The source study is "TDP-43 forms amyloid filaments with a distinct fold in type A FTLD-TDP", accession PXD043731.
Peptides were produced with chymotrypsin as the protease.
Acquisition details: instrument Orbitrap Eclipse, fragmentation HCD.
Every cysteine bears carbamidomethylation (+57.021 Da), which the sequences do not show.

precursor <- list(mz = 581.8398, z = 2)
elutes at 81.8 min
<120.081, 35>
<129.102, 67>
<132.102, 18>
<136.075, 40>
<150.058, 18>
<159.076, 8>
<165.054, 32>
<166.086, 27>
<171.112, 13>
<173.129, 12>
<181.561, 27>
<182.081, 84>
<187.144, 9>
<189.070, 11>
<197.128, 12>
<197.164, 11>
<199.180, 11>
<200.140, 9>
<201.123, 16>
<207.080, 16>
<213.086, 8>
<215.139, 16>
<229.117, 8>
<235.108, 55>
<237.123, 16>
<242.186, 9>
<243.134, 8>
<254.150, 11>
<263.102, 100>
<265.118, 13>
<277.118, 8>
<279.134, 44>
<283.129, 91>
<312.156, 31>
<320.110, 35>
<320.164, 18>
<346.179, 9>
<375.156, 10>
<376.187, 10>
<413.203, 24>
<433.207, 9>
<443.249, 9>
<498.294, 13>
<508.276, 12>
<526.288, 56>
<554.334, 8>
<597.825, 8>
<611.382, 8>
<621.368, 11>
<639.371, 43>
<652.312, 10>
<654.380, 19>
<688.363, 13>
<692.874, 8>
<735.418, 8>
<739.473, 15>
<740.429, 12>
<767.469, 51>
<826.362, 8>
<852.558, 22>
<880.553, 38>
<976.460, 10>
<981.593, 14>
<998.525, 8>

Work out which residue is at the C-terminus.
Tyrosine, written Y.

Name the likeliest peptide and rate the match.
KIPVDTLITY - 0.99

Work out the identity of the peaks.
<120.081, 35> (n/a)
<129.102, 67> (n/a)
<132.102, 18> (n/a)
<136.075, 40> (immonium Y)
<150.058, 18> (n/a)
<159.076, 8> (n/a)
<165.054, 32> (n/a)
<166.086, 27> (n/a)
<171.112, 13> (n/a)
<173.129, 12> (n/a)
<181.561, 27> (n/a)
<182.081, 84> (y1)
<187.144, 9> (n/a)
<189.070, 11> (n/a)
<197.128, 12> (n/a)
<197.164, 11> (n/a)
<199.180, 11> (n/a)
<200.140, 9> (n/a)
<201.123, 16> (n/a)
<207.080, 16> (n/a)
<213.086, 8> (n/a)
<215.139, 16> (n/a)
<229.117, 8> (n/a)
<235.108, 55> (n/a)
<237.123, 16> (n/a)
<242.186, 9> (b2)
<243.134, 8> (n/a)
<254.150, 11> (n/a)
<263.102, 100> (n/a)
<265.118, 13> (y2-H2O)
<277.118, 8> (n/a)
<279.134, 44> (n/a)
<283.129, 91> (y2)
<312.156, 31> (int PVD)
<320.110, 35> (n/a)
<320.164, 18> (n/a)
<346.179, 9> (n/a)
<375.156, 10> (n/a)
<376.187, 10> (n/a)
<413.203, 24> (int PVDT)
<433.207, 9> (n/a)
<443.249, 9> (int DTLI)
<498.294, 13> (n/a)
<508.276, 12> (n/a)
<526.288, 56> (int PVDTL)
<554.334, 8> (n/a)
<597.825, 8> (n/a)
<611.382, 8> (n/a)
<621.368, 11> (n/a)
<639.371, 43> (int PVDTLI)
<652.312, 10> (n/a)
<654.380, 19> (b6)
<688.363, 13> (n/a)
<692.874, 8> (n/a)
<735.418, 8> (n/a)
<739.473, 15> (a7)
<740.429, 12> (n/a)
<767.469, 51> (b7)
<826.362, 8> (n/a)
<852.558, 22> (a8)
<880.553, 38> (b8)
<976.460, 10> (n/a)
<981.593, 14> (b9)
<998.525, 8> (n/a)